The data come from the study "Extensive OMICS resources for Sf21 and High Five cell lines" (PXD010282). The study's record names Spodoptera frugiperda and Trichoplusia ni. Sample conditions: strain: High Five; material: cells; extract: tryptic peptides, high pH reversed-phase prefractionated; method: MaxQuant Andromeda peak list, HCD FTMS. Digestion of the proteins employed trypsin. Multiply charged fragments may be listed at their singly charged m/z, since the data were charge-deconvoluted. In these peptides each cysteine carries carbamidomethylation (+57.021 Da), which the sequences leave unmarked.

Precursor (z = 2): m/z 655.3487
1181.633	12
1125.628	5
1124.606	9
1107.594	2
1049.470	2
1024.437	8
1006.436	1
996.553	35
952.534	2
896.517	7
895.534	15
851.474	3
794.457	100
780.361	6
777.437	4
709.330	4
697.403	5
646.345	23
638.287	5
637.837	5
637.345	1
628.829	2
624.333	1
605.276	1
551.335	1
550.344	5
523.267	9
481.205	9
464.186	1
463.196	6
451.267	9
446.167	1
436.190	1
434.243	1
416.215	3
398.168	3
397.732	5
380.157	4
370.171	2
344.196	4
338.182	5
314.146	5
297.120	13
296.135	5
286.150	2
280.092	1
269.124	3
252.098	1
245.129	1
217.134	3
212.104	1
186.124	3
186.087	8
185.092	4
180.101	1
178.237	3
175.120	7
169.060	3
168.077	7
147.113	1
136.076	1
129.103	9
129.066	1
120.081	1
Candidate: QGQTTPFVLYR (confident, 99%)
Calculated mass: 1308.6826 Da | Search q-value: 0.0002 | Precursor neutral mass: 1308.683 Da
Labelled peaks: immonium F (120.081); immonium Y (136.076); b(2)-H2O+ (168.077); b(2)-NH3+ (169.060); y(1)+ (175.120); b(2)+ (186.087); int. PF-CO (217.134); int. PF (245.129); a(3)+ (286.150); b(3)-H2O+ (296.135); b(3)-NH3+ (297.120); b(3)+ (314.146); y(2)+ (338.182); int. PFV (344.196); y(6)++ (397.732); b(4)-NH3+ (398.168); y(3)-NH3+ (434.243); y(3)+ (451.267); parent-H2O++ (646.345); y(5)+ (697.403); y(6)-NH3+ (777.437); y(6)+ (794.457); y(8)+ (996.553); y(9)-NH3+ (1107.594); y(9)+ (1124.606); y(10)+ (1181.633)